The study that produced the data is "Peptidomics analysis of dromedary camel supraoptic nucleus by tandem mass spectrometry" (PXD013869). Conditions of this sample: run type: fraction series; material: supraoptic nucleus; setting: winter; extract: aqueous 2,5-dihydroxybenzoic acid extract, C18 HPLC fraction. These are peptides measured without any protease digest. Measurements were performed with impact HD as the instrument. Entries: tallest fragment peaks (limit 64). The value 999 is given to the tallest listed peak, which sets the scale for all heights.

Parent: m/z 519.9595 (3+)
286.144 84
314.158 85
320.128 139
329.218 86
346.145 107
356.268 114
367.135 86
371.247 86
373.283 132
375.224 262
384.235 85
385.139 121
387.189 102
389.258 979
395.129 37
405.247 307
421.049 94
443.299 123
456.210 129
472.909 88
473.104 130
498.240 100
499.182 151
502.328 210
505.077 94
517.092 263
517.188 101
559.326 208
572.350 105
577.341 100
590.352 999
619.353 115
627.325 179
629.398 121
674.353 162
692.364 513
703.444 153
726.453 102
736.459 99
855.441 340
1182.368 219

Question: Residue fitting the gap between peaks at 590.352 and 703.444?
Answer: A gap of 113.092 fits leucine or isoleucine (L/I), residue mass 113.084.

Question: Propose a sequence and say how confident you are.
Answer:
#1 ISKFTDYISKVKE, probability 99%

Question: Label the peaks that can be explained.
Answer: 329.218 b3+, 356.268 internal-KVK, 375.224 y3+, 443.299 internal-SKVK, 559.326 b5-H2O+, 572.350 y5-H2O+, 577.341 b5+, 590.352 y5+, 674.353 b6-H2O+, 692.364 b6+, 703.444 y6+, 855.441 b7+

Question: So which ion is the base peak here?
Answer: The annotation at m/z 590.352 is y5+, which stands for the last 5 residues (SKVKE), charge 1+.

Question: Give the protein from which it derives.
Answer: PRA1 family protein (Cadr_000020569, A0A5N4CYR8), residues 125 to 137.

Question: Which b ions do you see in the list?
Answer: b3, b5, b6 and b7.